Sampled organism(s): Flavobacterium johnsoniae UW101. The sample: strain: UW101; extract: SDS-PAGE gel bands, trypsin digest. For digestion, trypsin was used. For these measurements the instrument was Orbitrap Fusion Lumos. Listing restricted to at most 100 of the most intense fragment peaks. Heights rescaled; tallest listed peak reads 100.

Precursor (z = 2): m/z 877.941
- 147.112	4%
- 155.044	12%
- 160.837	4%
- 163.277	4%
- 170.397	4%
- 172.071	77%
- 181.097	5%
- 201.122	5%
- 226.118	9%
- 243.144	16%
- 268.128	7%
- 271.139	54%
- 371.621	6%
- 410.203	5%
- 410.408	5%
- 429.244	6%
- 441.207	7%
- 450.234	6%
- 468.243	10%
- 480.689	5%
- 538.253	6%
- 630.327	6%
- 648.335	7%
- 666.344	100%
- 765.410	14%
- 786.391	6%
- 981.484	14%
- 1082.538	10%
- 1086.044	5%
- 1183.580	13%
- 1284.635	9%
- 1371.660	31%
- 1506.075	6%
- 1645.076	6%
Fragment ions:
147.112,y1
468.243,y4
666.344,y6
765.410,y7
981.484,y9
1082.538,y10
1183.580,y11
1284.635,y12
1371.660,y13
172.071,b2
271.139,b3
450.234,y4-H2O
648.335,y6-H2O
155.044,b2-NH3
243.144,a3
201.122,int. IS
Potential peptides:
1. GNVISTTTTDVPTSFSK: very strong
Modifications: none; Share of listed intensity explained: 79%; Bond coverage: 11 of 16; Neutral mass: 1753.867 Da; Specificity: one end was not made by the enzyme